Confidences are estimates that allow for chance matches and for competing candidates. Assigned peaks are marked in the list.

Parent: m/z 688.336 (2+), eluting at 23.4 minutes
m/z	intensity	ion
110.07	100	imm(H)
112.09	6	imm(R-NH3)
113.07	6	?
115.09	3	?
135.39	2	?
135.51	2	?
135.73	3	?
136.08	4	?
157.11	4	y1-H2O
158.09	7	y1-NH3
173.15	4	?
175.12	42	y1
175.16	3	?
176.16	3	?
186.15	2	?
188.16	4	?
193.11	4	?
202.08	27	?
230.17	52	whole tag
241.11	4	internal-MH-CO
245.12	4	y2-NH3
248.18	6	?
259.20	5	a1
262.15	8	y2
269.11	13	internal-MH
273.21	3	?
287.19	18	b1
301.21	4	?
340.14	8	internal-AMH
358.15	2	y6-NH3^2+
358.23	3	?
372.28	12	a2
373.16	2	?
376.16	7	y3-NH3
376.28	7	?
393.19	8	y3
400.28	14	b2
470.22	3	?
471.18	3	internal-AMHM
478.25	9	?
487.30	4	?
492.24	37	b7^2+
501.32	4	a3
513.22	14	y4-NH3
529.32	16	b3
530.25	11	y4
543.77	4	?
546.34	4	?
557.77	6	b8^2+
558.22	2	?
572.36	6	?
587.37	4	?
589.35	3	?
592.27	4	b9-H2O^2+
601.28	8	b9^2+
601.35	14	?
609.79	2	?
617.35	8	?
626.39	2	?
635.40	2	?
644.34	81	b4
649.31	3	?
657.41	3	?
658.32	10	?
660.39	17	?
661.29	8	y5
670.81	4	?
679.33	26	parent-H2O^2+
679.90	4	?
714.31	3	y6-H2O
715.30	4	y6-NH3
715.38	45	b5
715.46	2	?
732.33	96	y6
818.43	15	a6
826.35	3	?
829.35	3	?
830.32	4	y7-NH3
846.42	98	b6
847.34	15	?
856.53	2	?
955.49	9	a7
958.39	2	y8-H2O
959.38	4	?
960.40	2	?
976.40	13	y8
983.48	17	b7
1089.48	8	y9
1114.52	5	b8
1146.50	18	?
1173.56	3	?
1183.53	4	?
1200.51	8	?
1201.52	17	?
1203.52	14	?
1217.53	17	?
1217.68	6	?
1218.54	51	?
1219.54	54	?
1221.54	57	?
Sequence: (+229.16)-GLEDAMHMSR
Estimated probability: 0.99
Mods: a TMT 6/10/11-plex tag on the N-terminus
Formula: C53[13C]4H95N16[15N]O18S2
Calculated mass: 1374.6587 Da
Explained intensity: 64%
Backbone bonds with an ion: 9 of 9
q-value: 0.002
Protein match: Phosphohistidine phosphatase (EU348_14085, A0A411DPG1)
Observed mass: 1374.657 Da

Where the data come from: Sample: Chryseobacterium sp. P567. Experimental condition: strain: WX1; material: cells; time: 24 h; medium: doxycycline degradation medium. The protease here was trypsin. The peptide ions were fragmented by HCD; the mass spectrometer was Orbitrap Exploris 480.